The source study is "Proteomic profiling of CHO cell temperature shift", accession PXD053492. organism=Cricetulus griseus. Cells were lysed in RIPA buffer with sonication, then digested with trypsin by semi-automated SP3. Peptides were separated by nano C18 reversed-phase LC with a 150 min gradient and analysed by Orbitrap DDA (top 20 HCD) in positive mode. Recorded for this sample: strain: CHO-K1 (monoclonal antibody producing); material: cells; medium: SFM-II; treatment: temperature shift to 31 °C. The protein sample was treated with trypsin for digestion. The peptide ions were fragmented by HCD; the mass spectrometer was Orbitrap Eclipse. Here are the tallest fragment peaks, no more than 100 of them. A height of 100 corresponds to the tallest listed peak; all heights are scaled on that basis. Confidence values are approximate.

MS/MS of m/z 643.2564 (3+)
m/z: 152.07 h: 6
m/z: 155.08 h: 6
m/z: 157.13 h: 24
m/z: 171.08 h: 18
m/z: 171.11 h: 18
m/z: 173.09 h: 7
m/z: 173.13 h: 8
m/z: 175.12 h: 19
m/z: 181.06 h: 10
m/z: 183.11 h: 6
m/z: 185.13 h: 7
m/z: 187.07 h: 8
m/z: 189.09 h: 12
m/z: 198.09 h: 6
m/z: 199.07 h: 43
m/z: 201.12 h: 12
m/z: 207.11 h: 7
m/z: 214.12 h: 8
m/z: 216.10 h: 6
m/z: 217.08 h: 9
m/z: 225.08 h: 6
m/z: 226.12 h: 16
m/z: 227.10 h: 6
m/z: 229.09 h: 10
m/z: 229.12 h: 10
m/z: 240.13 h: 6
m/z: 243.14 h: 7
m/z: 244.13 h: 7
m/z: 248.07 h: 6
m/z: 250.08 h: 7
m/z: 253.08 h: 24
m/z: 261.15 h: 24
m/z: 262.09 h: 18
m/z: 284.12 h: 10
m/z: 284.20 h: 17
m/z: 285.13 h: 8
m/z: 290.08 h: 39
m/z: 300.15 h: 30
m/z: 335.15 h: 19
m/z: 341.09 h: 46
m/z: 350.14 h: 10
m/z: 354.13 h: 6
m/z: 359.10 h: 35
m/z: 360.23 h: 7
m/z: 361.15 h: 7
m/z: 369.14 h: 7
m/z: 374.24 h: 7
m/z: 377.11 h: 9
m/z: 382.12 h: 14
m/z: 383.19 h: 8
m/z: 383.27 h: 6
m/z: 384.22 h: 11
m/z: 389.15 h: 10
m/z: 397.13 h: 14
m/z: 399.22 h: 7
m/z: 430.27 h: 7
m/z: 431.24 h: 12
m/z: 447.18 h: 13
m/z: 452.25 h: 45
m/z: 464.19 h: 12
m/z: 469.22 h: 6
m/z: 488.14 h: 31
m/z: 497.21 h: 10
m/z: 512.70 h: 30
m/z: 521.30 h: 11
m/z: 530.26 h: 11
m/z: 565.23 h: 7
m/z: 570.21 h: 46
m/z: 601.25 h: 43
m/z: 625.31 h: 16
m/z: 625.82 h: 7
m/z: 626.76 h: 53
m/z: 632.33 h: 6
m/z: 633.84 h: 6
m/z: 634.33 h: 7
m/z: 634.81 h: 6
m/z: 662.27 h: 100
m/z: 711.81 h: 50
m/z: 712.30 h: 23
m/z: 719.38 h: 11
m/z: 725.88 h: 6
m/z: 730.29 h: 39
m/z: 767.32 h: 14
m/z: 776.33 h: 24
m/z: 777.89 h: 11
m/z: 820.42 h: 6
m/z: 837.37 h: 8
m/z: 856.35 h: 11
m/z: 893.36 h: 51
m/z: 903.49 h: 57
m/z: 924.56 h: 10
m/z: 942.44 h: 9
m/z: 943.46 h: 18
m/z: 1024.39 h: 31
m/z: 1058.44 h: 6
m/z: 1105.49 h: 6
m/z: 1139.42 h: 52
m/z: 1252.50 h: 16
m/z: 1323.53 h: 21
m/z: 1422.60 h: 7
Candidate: ESC(cam)EVALDMYEHEC(cam)R
Confidence: 99%
Not ruled out: none
Mods: carbamidomethylation on C3 and carbamidomethylation on C14
Chemical formula: C77H118N22O30S3
Calculated monoisotopic mass: 1926.7546 Da
Precursor error: -3.8 ppm
Intensity explained: 59%
Bond coverage: 13 of 14
Order not fixed by the main ion series: E1-S2
Annotation:
ion	m/z
y1	175.12
y2	335.15
y3	464.19
y4	601.25
y5	730.29
y6	893.36
y6++	447.18
y7	1024.39
y7++	512.70
y8	1139.42
y8++	570.21
y9	1252.50
y9++	626.76
y10	1323.53
y10++	662.27
y11	1422.60
y11++	711.81
y12++	776.33
y13++	856.35
b2	217.08
b3	377.11
y12-H2O++	767.32
b2-H2O	199.07
b3-H2O	359.10
b4-H2O	488.14
a2	189.09
int. AL-CO	157.13
int. VA	171.11
int. AL	185.13
int. EV-CO	201.12
int. EV	229.12
int. SC(cam)	248.07
int. C(cam)E-CO	262.09
int. VAL	284.20
int. C(cam)E	290.08
int. EVA	300.15
int. C(cam)EV	389.15
int. VALD	399.22